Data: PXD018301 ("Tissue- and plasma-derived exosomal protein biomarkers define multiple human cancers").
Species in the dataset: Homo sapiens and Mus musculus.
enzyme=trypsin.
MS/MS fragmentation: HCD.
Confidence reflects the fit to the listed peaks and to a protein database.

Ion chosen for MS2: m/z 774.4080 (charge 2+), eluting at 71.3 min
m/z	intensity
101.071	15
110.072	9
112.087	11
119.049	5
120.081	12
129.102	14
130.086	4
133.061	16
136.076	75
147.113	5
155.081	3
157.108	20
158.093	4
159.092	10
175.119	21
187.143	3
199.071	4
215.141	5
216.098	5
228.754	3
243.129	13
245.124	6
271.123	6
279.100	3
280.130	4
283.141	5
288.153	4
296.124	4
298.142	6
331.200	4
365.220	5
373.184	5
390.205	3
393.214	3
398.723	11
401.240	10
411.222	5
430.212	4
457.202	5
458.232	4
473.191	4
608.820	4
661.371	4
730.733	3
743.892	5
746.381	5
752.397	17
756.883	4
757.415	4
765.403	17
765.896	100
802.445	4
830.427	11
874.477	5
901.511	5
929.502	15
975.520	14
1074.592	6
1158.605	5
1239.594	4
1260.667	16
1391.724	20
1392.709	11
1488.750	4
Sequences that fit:
1. RMWVTGVVTQGASR | very high
PTMs: none
Elemental formula: C66H110N22O19S
Theoretical neutral mass: 1546.8038 Da
Intensity explained: 51%
Bonds covered: 9 of 13
From protein: Lactadherin (MFGE8, Q08431)
Organism: Homo sapiens
Interpreted peaks: 175.119 = y1; 390.205 = y4; 874.477 = y9; 975.520 = y10; 1074.592 = y11; 1260.667 = y12; 1391.724 = y13; 288.153 = b2; 830.427 = b7; 929.502 = b8; 1158.605 = b10; 157.108 = y1-H2O; 158.093 = y1-NH3; 245.124 = y2-NH3; 373.184 = y4-NH3; 271.123 = b2-NH3; 457.202 = b3-NH3; 901.511 = a8; 765.403 = p-H2O(2+); 765.896 = p-NH3(2+); 216.098 = int. GAS; 101.071 = Imm-Q; 112.087 = Imm-R-NH3; 159.092 = Imm-W